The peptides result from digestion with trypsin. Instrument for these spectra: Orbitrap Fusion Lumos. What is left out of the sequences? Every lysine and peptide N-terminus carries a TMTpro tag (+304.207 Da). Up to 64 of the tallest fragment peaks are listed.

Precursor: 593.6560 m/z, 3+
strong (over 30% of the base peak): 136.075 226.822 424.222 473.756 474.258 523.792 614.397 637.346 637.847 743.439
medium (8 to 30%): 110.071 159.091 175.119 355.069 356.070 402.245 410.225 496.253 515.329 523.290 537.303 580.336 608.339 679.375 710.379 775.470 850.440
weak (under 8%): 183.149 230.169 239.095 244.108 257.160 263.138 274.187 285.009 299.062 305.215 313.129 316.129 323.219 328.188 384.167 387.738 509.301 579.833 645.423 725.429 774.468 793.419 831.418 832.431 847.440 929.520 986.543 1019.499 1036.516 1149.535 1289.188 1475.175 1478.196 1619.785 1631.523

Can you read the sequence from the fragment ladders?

The precursor at m/z 593.6560 with charge 3+ has a neutral mass of 1777.946 Da.

y ions read from the C-terminal end; the starting point is water plus a proton (19.018):
y1 175.119: +156.101 = R
y2 274.187: +99.068 = V
y3 402.245: +128.058 = Q
y4 515.329: +113.084 = L/I
y5 614.397: +99.068 = V
y6 743.439: +129.042 = E
y7 929.520: +186.081 = W
y8 986.543: +57.023 = G
From the last y ion to the intact peptide (MH+): 792.41 = residues not identified by this step

The b ladder begins at 1.007 (a proton) and is read from the N-terminus:
b2 537.303: +536.296 = possibly M + T, after taking off the terminal +304.21
b3 608.339: +71.036 = A
b4 679.375: +71.036 = A
b5 793.419: +114.044 = N
b6 850.440: +57.021 = G
b7 1036.516: +186.076 = W

Together the steps give <gap 536.296>AANGWEVLQVR, with each open stretch written as its mass. Any L could be I.

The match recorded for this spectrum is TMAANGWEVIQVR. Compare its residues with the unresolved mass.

The gap of 536.296 is (+304.21)-TM, calculated 536.295.
The whole peptide comes to 1777.947 Da, against 1777.946 measured.

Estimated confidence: high
Fragment annotation: 743.439 y6, 614.397 y5, 608.339 b3, 159.091 imm. W, 515.329 y4, 679.375 b4, 850.440 b6, 537.303 b2, 402.245 y3, 175.119 y1, 793.419 b5, 929.520 y7, 986.543 y8, 725.429 y6-H2O, 274.187 y2, 832.431 b6-H2O, 257.160 y2-NH3, 305.215 tag ion, 1019.499 b7-NH3, 1036.516 b7